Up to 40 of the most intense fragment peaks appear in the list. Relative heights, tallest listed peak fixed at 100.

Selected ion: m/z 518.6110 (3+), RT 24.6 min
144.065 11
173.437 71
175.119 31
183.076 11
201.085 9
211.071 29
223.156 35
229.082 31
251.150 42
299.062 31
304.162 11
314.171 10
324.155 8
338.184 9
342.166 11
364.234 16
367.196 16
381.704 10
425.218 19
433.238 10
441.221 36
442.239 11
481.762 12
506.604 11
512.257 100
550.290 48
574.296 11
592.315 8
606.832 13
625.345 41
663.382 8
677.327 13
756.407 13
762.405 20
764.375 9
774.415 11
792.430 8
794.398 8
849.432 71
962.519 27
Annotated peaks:
175.119,y1+
304.162,y2+
441.221,y3+
512.257,y4+
625.345,y5+
762.405,y6+
381.704,y6++
849.432,y7+
425.218,y7++
962.519,y8+
481.762,y8++
550.290,y9++
606.832,y10++
663.382,y11++
229.082,b2+
342.166,b3+
592.315,b5+
792.430,b7+
211.071,b2-H2O+
324.155,b3-H2O+
574.296,b5-H2O+
774.415,b7-H2O+
144.065,a1+
201.085,a2+
314.171,a3+
223.156,LH-CO internal
251.150,LH internal
338.184,HIS internal
364.234,LLH internal
Proposed peptide: [Acetyl]-EGLLHISHIAHER
Confidence in the match: likely
Lower-ranked matches: n/a
Neutral mass: 1552.811 Da

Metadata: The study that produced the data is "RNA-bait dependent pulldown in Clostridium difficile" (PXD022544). The sample comes from Clostridioides difficile 630. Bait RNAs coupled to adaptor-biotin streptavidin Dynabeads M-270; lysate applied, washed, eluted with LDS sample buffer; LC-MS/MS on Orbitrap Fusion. The sample: strain: 630; material: cell lysate; extract: RNA-bait pull-down eluate (streptavidin beads). Proteins were digested with trypsin. Tandem mass spectra were obtained on Orbitrap Fusion by means of HCD fragmentation.